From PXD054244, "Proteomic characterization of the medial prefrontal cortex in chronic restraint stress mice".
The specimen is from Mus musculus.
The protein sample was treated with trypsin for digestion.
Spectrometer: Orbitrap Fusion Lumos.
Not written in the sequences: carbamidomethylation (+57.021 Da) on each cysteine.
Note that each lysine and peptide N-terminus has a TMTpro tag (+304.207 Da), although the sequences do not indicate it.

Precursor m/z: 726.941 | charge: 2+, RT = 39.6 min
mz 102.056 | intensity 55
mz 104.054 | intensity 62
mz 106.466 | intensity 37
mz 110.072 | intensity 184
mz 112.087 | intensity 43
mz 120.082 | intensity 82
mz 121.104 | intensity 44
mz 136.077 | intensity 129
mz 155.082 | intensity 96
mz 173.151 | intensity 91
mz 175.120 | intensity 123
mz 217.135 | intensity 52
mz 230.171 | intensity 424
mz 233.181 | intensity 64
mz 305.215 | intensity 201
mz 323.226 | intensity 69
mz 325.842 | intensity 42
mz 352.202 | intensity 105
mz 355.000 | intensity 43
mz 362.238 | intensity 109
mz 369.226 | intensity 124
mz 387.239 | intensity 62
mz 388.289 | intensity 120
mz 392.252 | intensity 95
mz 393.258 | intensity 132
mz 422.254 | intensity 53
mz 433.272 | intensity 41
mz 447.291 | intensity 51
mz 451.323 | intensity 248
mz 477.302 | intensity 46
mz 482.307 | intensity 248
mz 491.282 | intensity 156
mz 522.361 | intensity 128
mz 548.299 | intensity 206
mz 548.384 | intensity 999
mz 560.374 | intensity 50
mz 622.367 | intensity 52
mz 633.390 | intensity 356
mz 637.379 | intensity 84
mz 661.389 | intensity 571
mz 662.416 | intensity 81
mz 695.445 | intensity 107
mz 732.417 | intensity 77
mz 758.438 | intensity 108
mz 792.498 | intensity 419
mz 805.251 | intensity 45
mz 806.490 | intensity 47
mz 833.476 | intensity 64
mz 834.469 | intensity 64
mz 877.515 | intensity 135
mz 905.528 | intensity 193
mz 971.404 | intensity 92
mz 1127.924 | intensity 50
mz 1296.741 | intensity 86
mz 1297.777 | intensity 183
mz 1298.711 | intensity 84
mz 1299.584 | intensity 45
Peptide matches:
#1 GEGLPFPK [99%]
Mods: only the fixed ones
Elemental formula: C56[13C]14H111N11[15N]4O17
Monoisotopic mass: 1451.8633 Da
Share of listed intensity explained: 34%
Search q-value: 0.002
Protein match: DnaJ homolog subfamily B member 5 (Dnajb5, O89114)
Protein positions: 306-313
Assigned peaks: y1+ 451.323; y3+ 695.445; y4+ 792.498; b1+ 362.238; b2+ 491.282; b3+ 548.299; b4+ 661.389; b5+ 758.438; a4+ 633.390; immonium E 102.056; immonium F 120.082; intact tag 305.215